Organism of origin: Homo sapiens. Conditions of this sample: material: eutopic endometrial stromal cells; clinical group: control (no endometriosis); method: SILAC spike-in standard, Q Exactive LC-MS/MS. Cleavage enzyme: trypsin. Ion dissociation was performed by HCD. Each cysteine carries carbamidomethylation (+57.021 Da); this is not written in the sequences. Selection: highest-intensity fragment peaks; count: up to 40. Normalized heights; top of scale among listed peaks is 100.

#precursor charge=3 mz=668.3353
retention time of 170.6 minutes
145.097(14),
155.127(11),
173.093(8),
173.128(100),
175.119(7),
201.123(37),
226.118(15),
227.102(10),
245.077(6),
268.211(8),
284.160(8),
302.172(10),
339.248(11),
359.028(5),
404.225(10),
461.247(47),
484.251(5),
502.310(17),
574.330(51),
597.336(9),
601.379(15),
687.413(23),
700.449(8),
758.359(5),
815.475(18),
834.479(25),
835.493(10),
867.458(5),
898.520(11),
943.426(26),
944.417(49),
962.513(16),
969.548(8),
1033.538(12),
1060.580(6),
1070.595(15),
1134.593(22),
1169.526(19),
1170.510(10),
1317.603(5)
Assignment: RPTEICADPQ(deam)FIIGGATR
Estimated confidence: very strong
PTMs: deamidation on Q10
Formula: C86H139N25O28S
Precursor mass error: -5.1 ppm
Intensity explained: 33%
Bonds covered: 9 of 17
From protein: Calpain-2 catalytic subunit (CAPN2, P17655)
Peak identities: [(574.330, "y6+"), (461.247, "y5+"), (943.426, "b8+"), (834.479, "y8+"), (687.413, "y7+"), (1169.526, "b10+"), (404.225, "y4+"), (597.336, "b5+"), (175.119, "y1+"), (1060.580, "y10+"), (484.251, "b4+")]